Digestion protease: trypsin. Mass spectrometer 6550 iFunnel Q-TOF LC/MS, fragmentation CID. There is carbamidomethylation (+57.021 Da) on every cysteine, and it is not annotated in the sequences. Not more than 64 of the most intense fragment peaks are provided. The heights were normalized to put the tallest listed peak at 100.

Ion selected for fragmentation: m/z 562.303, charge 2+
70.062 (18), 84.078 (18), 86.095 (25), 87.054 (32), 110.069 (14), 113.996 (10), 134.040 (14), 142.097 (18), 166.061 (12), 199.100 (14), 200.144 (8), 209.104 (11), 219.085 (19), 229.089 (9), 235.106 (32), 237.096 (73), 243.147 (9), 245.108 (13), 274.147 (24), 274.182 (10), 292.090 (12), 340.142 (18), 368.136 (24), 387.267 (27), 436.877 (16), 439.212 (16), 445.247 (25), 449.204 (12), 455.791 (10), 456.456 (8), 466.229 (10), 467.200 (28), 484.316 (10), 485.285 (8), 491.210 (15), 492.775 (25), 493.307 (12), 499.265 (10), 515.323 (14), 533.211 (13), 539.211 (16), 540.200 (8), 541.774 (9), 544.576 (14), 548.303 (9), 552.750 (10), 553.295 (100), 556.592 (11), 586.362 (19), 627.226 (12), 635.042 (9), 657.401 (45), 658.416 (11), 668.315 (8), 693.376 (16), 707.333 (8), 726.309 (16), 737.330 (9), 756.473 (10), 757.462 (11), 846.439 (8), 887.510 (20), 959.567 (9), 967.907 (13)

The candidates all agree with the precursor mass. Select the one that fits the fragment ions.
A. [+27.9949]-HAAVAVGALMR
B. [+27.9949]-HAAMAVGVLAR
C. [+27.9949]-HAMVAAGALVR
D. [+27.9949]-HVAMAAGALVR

Result: C, [+27.9949]-HAMVAAGALVR. Count of matched b and y ions: 3 for A, 4 for B, 11 for C and 7 for D.

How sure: 0.90
Explained peaks:
imm(L/I)	86.095
imm(H)	110.069
b1	166.061
a2	209.104
b2-H2O	219.085
b2	237.096
y2	274.182
a3	340.142
b3	368.136
y3	387.267
b4-H2O	449.204
b4	467.200
y5	515.323
parent-H2O 2+	553.295
y6	586.362
y7	657.401
b8	737.330
y8	756.473
y9	887.510